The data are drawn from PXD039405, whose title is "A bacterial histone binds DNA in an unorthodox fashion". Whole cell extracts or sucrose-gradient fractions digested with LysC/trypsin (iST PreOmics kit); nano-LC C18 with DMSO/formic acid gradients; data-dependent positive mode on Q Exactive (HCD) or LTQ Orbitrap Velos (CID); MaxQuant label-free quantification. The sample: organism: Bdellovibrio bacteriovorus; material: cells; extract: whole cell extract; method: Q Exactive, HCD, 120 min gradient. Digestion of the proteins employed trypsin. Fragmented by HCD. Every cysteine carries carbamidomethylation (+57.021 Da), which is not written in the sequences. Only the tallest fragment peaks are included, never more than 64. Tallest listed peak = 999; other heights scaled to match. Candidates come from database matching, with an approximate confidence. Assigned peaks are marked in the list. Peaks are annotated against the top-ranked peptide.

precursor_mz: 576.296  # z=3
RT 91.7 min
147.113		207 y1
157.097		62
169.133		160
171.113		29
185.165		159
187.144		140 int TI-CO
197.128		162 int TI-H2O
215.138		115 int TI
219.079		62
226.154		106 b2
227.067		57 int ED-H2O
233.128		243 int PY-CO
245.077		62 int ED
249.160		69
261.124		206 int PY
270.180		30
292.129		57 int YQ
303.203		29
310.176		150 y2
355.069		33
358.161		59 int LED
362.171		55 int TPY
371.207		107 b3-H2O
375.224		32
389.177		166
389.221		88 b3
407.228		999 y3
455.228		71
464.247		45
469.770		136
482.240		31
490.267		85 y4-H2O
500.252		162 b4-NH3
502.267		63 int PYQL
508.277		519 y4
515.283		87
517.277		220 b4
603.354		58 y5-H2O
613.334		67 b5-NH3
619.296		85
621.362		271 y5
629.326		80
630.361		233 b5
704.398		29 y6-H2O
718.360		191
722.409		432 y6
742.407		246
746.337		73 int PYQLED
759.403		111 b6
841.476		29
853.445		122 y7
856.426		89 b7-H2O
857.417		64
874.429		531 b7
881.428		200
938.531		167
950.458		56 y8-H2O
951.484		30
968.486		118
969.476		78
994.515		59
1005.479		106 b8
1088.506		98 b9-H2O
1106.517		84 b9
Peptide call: KPYQLEDMTITPYK [0.99]
Formula: C79H123N17O24S
Monoisotopic mass: 1725.8648 Da
Matched intensity: 71%
Bond coverage: 12 of 13
Organism: Bdellovibrio bacteriovorus
Precursor neutral mass: 1725.866 Da
Further peaks fit a co-eluting peptide: GVIYVDEIDK (2+, m/z 575.80): 157.097 b2, 270.180 b3, 375.224 y3, 619.296 y5, 718.360 y6, 881.428 y7, 994.515 y8